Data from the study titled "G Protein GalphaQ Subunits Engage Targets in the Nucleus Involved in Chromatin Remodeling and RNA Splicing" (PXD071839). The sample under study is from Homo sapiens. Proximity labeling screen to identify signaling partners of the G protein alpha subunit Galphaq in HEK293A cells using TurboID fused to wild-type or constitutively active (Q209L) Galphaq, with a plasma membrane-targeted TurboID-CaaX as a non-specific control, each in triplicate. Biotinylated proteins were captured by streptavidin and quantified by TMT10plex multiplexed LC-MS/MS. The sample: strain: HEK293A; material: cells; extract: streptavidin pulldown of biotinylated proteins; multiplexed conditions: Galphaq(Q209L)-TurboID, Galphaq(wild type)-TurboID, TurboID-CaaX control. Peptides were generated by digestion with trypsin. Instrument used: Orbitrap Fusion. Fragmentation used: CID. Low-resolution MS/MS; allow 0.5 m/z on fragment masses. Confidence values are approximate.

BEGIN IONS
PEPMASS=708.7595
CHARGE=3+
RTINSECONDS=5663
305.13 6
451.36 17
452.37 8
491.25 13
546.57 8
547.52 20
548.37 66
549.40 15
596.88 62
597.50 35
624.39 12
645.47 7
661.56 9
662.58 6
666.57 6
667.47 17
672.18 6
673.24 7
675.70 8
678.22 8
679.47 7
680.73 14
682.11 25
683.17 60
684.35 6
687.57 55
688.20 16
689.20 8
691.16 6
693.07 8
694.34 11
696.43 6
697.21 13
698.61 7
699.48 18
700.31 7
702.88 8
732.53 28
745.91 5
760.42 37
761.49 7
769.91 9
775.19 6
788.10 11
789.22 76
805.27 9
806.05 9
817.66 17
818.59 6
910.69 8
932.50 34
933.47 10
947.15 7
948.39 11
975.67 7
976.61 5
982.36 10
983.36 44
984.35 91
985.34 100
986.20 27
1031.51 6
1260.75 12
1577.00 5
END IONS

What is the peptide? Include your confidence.
[+304.2071]-GEGPDGDVK[+304.2071]LPK[+304.2071], probability 99%

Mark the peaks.
789.22: y9(2+) or b10(2+), 548.37: y2 or b3, 596.88: y5(2+), 683.17: y7(2+), 760.42: b5, 932.50: b7, 732.53: b9(2+), 547.52: y4(2+), 817.66: y10(2+), 451.36: y1, 491.25: b2, 933.47: b7 13C, 661.56: y3, 702.88: prec-18(3+), 761.49: b5 13C, 1031.51: b8

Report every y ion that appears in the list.
y1, y3, y4, y5, y7 and y10.

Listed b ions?
b2, b5, b7, b8 and b9.